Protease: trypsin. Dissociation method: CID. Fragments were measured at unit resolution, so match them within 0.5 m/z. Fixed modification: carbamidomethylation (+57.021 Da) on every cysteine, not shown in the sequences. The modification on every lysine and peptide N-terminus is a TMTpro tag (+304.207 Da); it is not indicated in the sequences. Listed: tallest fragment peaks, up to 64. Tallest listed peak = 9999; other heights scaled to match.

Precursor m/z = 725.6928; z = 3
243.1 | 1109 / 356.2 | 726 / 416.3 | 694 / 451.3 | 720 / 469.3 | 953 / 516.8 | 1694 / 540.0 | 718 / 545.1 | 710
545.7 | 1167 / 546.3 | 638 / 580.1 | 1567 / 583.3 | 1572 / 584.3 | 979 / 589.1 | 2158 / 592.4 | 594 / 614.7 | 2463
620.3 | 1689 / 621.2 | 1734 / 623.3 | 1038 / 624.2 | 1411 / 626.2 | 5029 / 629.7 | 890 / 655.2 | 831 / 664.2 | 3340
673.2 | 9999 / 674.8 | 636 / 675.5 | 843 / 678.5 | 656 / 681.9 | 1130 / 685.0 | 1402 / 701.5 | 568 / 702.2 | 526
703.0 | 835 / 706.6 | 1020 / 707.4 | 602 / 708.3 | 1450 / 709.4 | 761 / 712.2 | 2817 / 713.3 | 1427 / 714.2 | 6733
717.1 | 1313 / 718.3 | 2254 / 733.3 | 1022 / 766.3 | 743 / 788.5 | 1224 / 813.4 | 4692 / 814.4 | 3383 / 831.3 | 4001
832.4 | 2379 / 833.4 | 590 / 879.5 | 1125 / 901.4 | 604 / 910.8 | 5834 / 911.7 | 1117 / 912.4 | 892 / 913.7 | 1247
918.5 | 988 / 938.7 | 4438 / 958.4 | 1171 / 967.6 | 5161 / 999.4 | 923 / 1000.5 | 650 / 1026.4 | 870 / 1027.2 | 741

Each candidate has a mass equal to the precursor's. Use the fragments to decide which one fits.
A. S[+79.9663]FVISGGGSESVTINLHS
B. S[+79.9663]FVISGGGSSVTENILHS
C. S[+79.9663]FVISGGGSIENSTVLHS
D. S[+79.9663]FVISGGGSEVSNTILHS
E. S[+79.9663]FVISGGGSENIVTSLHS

The answer is B.

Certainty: 99%
Fragment ions:
b(15)++: 910.8
y(7): 813.4
b(4): 831.3
b(4) 13C: 832.4
b(3): 718.3
b(9)++: 589.1
b(3)-H3PO4 or y(13)-H2O++: 620.3
y(5): 583.3
b(11)++: 681.9
y(2): 243.1
b(10)-H2O++: 623.3
b(5): 918.5
y(4): 469.3
y(9): 999.4
y(8): 912.4
y(13)++: 629.7
y(3): 356.2
y(4)-H2O: 451.3
b(9)-H3PO4++: 540.0
y(9) 13C: 1000.5